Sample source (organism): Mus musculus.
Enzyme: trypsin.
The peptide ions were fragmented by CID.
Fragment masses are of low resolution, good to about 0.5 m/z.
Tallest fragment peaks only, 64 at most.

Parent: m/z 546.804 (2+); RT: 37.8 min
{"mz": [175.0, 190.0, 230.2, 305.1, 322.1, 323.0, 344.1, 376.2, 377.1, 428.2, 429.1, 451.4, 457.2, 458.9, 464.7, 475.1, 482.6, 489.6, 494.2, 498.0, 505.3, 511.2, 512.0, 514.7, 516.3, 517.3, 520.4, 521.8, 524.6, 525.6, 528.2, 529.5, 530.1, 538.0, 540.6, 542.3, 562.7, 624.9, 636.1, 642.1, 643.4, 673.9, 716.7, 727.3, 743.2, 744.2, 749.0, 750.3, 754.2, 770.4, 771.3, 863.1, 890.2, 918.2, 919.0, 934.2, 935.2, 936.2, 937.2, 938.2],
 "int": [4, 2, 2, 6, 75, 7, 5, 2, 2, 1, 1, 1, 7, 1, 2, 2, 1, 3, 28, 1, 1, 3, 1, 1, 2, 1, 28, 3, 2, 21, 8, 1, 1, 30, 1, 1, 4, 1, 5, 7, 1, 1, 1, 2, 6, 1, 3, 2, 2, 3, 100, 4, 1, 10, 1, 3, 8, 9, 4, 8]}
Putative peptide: [TMT6plex]-NLANEFR
Match confidence: confident
Next best: none found
Elemental formula: C45[13C]4H78N13[15N]O14 | Calculated mass: 1091.5926 Da | Matched intensity: 57% | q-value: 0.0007 | Source protein: EEF1A lysine methyltransferase 1 (Eef1akmt1, Q9CY45) | Protein's organism: Mus musculus | Order taken from the database: none
Peak labels: 175.0 (y1) | 322.1 (y2) | 636.1 (y5) | 344.1 (b1) | 457.2 (b2) | 528.2 (b3) | 642.1 (b4) | 771.3 (b5) | 918.2 (b6) | 305.1 (y2-NH3) | 511.2 (b3-NH3) | 538.0 (prec-H2O++)